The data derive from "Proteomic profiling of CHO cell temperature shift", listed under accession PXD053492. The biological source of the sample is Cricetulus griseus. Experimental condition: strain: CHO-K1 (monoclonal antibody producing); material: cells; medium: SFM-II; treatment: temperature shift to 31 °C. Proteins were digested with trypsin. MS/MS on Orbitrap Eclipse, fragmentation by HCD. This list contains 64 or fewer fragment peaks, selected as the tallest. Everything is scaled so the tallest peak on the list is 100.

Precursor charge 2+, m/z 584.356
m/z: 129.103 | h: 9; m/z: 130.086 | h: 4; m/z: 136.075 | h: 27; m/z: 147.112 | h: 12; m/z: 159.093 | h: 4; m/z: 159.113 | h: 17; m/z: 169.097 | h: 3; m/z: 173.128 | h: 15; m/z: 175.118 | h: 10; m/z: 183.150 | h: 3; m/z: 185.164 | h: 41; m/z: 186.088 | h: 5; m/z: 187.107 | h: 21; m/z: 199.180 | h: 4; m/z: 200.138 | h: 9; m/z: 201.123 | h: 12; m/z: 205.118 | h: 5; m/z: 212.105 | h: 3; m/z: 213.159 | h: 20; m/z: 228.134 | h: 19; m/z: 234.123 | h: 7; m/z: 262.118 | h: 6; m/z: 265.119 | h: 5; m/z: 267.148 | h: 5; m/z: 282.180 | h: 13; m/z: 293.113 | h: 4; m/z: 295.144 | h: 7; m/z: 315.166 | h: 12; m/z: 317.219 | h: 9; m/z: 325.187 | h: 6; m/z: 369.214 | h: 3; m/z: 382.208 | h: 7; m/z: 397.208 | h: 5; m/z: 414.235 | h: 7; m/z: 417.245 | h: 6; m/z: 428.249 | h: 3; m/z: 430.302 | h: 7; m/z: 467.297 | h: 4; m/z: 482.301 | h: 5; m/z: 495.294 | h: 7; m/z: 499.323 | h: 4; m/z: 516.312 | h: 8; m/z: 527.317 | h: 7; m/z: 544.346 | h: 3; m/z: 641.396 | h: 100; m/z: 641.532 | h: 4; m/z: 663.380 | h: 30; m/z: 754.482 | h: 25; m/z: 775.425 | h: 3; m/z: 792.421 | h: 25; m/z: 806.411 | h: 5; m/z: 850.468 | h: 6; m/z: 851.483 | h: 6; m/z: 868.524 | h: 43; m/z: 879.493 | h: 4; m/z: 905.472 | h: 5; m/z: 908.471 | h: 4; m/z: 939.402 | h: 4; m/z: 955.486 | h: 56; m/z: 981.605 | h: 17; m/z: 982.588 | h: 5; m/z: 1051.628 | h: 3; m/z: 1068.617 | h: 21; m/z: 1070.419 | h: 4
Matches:
* VSLNLPNIGIK (confidence 99%)
PTMs: none; Chemical formula: C53H94N14O15; Monoisotopic mass: 1166.7023 Da; Explained intensity: 45%; Bonds covered: 8 of 10; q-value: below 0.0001; Residues the ladder does not order: V1-S2, G9-I10
Identified fragments:
  147.112 y1
  317.219 y3
  430.302 y4
  544.346 y5
  641.396 y6
  754.482 y7
  868.524 y8
  981.605 y9
  187.107 b2
  414.235 b4
  527.317 b5
  129.103 y1-H2O
  130.086 y1-NH3
  169.097 b2-H2O
  282.180 b3-H2O
  397.208 b4-NH3
  159.113 a2
  499.323 a5
  315.166 int(SLN)
  325.187 int(NLP)
  382.208 int(PNIG)
  428.249 int(SLNL)
  495.294 int(PNIGI)
Probable co-eluting peptide: VLYEFVLER, charge 2, m/z 584.32; its peaks: y1 175.118, b2 213.159, y3 417.245, y4 516.312, y5 663.380, y6 792.421, y7 955.486